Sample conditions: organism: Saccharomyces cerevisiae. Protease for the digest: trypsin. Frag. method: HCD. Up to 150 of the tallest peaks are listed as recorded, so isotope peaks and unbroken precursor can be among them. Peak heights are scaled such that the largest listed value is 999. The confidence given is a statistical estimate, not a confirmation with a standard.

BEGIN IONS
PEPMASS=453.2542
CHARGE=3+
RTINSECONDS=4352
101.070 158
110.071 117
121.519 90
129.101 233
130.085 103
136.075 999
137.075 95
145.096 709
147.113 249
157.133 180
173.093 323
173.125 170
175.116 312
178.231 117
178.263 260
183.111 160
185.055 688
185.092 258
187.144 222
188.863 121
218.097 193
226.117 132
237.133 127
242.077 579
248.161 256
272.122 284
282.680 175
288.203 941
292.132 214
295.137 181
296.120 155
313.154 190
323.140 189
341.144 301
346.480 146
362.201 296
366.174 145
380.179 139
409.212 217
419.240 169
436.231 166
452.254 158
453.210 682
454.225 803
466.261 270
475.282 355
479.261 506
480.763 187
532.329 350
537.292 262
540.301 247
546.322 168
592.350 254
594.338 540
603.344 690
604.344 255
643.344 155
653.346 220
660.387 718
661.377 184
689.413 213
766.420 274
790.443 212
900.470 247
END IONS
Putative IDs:
1. IVHELYGALNTK, probability 99%
Mods: none
Formula: C62H100N16O18
Matched intensity: 28%
Bonds covered: 8 of 11
Neutral mass: 1356.741 Da
Stretches of unproven order: I1-E4
Peak annotations: imm. Y 136.075 | y_6 603.344 | b_4 479.261 | y_4 475.282 | y_3-NH3++ 173.093 | y_3 362.201 | y_7 766.420 | y_2 248.161 | y_6 iso1 604.344 | b_5 592.350 | y_1 147.113 | y_1-H2O 129.101 | y_5 546.322 | int. VHE 366.174 | imm. H 110.071 | y_1-NH3 130.085